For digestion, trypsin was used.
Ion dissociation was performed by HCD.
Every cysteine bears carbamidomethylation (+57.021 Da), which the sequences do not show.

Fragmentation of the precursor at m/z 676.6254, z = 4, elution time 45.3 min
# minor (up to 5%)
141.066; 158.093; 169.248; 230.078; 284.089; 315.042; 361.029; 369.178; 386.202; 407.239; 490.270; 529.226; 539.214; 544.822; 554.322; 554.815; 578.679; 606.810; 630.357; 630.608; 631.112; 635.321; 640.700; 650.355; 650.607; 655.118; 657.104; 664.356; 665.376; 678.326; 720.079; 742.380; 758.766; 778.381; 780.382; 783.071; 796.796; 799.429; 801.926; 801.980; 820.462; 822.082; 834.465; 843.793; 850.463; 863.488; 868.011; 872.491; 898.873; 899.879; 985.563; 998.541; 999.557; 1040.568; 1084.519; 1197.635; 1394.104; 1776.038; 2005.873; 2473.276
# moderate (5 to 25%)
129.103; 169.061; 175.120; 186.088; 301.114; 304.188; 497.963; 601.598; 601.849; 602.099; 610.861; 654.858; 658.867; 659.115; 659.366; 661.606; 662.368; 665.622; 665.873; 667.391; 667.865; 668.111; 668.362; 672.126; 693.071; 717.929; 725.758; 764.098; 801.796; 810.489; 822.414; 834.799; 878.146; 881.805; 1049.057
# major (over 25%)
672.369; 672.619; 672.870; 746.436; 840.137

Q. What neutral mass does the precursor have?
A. 2702.472 Da; that is (m/z − 1.00728) times 4.

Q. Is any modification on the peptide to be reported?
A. No, nothing to report.

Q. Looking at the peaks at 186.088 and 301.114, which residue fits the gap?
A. The residue mass of aspartate (D) is 115.027, which matches the gap of 115.026.

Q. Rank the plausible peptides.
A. {"ANDLDVRWNKGTILKASVDYIRR": "confident"}

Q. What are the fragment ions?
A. 158.093 a2; 169.061 b2-NH3; 175.120 y1; 186.088 b2; 230.078 ND internal; 284.089 b3-NH3; 301.114 b3; 304.188 y4^2+; 490.270 y8^2+; 497.963 y13^3+; 529.226 b5; 554.322 y9^2+; 578.679 y15^3+; 601.598 y20^4+; 601.849 y10-H2O^2+; 606.810 b10^2+; 610.861 y10^2+; 630.357 y21^4+; 630.608 y21^4+ 13C; 635.321 b11^2+; 640.700 y16^3+; 658.867 y22^4+; 659.115 y22^4+ 13C; 659.366 y22^4+ 13C2; 672.126 p-H2O^4+; 672.369 p-NH3^4+; 672.619 p-NH3^4+ 13C; 672.870 p-NH3^4+ 13C2; 717.929 y12^2+; 725.758 y18^3+; 742.380 b13^2+; 746.436 y13^2+; 764.098 y19^3+; 801.796 y20^3+; 801.980 y14-NH3^2+; 810.489 y14^2+; 840.137 y21^3+; 843.793 b22^3+; 878.146 y22^3+; 1049.057 b19^2+; 1084.519 b9